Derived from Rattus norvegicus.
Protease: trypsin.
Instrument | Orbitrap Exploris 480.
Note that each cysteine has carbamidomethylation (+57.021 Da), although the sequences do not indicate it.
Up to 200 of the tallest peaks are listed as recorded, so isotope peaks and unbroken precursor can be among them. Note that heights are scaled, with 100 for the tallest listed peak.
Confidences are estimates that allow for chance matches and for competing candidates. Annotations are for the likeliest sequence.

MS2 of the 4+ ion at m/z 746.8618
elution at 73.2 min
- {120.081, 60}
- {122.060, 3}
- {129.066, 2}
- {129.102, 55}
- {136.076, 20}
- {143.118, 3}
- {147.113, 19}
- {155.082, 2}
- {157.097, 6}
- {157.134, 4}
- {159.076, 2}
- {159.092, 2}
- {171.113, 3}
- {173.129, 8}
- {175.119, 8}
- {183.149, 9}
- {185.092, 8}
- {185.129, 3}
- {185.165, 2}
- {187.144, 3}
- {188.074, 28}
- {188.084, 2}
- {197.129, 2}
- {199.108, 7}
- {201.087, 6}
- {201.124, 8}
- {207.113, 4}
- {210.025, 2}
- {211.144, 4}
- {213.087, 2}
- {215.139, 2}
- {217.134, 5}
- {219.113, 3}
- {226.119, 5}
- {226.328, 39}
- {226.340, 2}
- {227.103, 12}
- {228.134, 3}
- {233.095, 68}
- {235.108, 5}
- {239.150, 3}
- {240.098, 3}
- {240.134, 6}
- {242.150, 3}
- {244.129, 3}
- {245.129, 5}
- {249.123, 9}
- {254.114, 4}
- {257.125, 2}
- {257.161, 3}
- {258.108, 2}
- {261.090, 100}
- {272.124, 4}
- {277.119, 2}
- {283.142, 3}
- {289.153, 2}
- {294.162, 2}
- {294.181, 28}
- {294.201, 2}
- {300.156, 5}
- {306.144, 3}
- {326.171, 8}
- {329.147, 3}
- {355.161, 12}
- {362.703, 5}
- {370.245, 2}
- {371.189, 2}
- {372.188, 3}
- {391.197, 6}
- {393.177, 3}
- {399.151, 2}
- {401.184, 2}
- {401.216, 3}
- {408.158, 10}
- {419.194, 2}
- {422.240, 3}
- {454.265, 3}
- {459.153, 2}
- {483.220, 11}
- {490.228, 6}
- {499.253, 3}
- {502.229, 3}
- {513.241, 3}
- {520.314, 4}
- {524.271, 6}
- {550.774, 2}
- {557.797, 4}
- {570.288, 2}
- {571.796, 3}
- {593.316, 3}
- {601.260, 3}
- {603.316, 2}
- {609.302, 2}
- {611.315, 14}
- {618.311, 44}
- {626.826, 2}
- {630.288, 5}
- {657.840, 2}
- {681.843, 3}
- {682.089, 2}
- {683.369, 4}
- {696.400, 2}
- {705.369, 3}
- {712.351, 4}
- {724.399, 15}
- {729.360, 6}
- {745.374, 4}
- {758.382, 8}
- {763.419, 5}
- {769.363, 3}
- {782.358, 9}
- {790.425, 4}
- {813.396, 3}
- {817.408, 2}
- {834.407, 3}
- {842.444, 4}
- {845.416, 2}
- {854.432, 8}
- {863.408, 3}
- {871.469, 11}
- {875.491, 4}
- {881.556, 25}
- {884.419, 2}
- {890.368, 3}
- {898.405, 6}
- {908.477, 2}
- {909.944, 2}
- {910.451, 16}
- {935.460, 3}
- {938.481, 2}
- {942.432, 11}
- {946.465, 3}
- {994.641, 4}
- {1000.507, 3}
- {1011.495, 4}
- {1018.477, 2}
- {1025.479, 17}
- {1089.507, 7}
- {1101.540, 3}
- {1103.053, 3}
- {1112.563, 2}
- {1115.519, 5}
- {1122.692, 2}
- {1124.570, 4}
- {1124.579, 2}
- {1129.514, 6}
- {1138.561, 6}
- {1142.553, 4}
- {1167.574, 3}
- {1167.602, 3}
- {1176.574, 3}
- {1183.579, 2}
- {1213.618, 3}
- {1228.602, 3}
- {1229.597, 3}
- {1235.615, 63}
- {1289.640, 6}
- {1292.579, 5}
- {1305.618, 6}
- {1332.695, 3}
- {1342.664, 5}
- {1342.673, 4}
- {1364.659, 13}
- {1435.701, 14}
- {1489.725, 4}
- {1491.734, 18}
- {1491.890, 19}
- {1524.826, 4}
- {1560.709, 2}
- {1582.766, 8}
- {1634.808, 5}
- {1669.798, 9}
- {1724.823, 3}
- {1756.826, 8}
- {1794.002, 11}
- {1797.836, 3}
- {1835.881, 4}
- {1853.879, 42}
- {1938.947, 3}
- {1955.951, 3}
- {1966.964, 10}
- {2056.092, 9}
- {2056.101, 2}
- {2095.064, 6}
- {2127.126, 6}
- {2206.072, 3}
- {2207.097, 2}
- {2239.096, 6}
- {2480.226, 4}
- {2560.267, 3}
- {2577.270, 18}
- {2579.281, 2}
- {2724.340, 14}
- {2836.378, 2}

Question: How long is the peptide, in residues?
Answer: The peptide is 25 residues long.

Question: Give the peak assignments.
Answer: 147.113 y1 +K, 294.181 y2 +F, 524.271 y4 +TE, 782.358 y6 +EE, 910.451 y7 +K, 1025.479 y8 +D, 513.241 y8^2, 1138.561 y9 +L, 1235.615 y10 +P, 618.311 y10^2, 1364.659 y11 +E, 1435.701 y12 +A, 1582.766 y13 +F, 1669.798 y14 +S, 1756.826 y15 +S, 1853.879 y16 +P, 1966.964 y17 +L, 2095.064 y18 +K, 2480.226 y21 +EQQ, 2577.270 y22 +P, 2724.340 y23 +F, 681.843 y23^4, 261.090 b2 +ME, 408.158 b3 +F, 890.368 b7, 1228.602 b10 +KLP, 129.102 y1-H2O, 609.302 y10-H2O^2, 1835.881 y16-H2O, 1103.053 y19-H2O^2, 1167.574 y20-NH3^2, 2560.267 y22-NH3, 2836.378 y24-NH3, 233.095 a2, 157.097 internal PS-CO, 183.149 internal LP-CO, 185.092 internal PS, 199.108 internal PE-CO, 201.087 internal AE, 207.113 internal SF-CO, 211.144 internal LP, 217.134 internal FP-CO, 219.113 internal FA, 227.103 internal PE, 235.108 internal SF, 240.098 internal EQ-H2O, 244.129 internal DK, 245.129 internal FP, 249.123 internal EF-CO, 254.114 internal PSS-H2O, 257.125 internal QQ, 257.161 internal QK, 258.108 internal EQ, 272.124 internal PSS, 277.119 internal EF, 306.144 internal SFA, 326.171 internal PLD, 355.161 internal PEQ, 370.245 internal QKL, 393.177 internal SSFA, 419.194 internal PSSF, 454.265 internal PLDK, 483.220 internal PEQQ, 490.228 internal PSSFA, 502.229 internal FPEQ, 611.315 internal PEQQK, 712.351 internal PLDKEE, 724.399 internal PEQQKL, 120.081 imm. F, 682.089 y23^4 13C, 1229.597 b10 13C

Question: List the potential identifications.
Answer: {"MEFPEQQKLPSSFAEPLDKEETEFK": 0.99}
Likely interfering peptide: LADFGVLHRNELSGALTGLTR (3+, m/z 747.41): 175.119 y1, 185.129 b2, 300.156 b3, 603.316 b6, 875.491 y9, 1524.826 y14, 1794.002 y17, 2056.092 y19, 2127.126 y20